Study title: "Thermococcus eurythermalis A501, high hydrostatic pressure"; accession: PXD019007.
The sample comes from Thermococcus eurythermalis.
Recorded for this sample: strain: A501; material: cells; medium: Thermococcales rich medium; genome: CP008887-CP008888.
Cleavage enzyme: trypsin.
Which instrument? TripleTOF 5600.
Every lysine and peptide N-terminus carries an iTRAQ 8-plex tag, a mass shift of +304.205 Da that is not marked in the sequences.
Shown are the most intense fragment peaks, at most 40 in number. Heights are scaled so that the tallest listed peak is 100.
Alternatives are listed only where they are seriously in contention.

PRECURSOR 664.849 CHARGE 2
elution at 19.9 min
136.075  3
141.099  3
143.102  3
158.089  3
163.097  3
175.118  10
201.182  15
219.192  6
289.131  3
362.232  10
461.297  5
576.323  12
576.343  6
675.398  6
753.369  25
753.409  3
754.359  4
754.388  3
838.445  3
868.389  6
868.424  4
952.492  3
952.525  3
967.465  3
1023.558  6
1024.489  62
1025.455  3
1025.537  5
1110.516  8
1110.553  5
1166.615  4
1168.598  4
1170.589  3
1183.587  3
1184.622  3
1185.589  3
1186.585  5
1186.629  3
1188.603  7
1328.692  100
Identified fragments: 175.118 -> y1 +R | 753.369 -> y6 | 868.389 -> y7 +D | 967.465 -> y8 +V | 362.232 -> b1 +G | 461.297 -> b2 +V | 576.323 -> b3 +D | 675.398 -> b4 +V | 838.445 -> b5 +Y | 952.492 -> b6 +N | 1023.558 -> b7 +A | 158.089 -> y1-NH3 | 289.131 -> y2-NH3 | 1328.692 -> p | 136.075 -> immonium Y
Rank 1: GVDVYNAMR [0.99]
Mods: only the fixed ones
Molecular formula: C50[13C]7H93N16[15N]O17S
Matched intensity: 54%
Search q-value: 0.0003
Taxon: Thermococcus eurythermalis